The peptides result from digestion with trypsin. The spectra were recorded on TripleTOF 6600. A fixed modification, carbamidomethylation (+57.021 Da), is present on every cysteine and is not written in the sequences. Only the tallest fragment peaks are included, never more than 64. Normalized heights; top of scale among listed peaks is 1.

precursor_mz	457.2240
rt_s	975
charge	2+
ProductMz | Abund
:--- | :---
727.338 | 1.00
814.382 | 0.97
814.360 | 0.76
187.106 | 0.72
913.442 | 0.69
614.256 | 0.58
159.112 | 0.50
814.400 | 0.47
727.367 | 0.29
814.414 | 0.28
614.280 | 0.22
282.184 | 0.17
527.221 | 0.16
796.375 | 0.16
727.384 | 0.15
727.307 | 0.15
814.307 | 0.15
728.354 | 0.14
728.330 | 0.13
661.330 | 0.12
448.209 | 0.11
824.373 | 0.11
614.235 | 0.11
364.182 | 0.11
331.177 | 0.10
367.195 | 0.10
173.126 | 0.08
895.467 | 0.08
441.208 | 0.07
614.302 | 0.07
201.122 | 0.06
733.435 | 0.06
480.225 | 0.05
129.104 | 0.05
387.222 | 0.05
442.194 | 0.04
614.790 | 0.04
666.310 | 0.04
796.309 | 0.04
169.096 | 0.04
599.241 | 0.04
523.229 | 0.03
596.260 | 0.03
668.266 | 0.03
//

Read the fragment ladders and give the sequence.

Neutral mass 912.433 Da (precursor m/z 457.2240, 2+).

y ladder, read from the C-terminal end, beginning with water plus a proton (19.018):
y? 367.195: +348.177 = a gap, not read here
y? 527.221: +160.026 = C(+57.02)
y? 614.256: +87.035 = S
y? 727.338: +113.082 = L/I
y? 814.382: +87.044 = S
From the end of the y ladder to the whole peptide (MH+): 99.06 = V

b ladder from the N-terminus, baseline proton = 1.007:
b? 187.106: +186.099 = perhaps W, or S + V (order unknown)
b? 387.222: +200.116 = perhaps L/I + S, or T + V (order unknown)

That gives VSLSC<gap 348.177>; these steps do not settle the rest. Leu and Ile weigh the same, so both are written L.

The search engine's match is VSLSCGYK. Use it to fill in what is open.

The gap of 348.177 is GYK, calculated 348.180.
Calculated mass 912.438 Da; observed 912.433 Da.

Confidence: almost certain, 99%
Assignments: [(367.195, "y3"), (527.221, "y4"), (614.256, "y5"), (727.338, "y6"), (814.382, "y7"), (187.106, "b2"), (387.222, "b4"), (169.096, "b2-H2O"), (282.184, "b3-H2O"), (159.112, "a2"), (913.442, "precursor"), (173.126, "internal SL-CO"), (201.122, "internal SL")]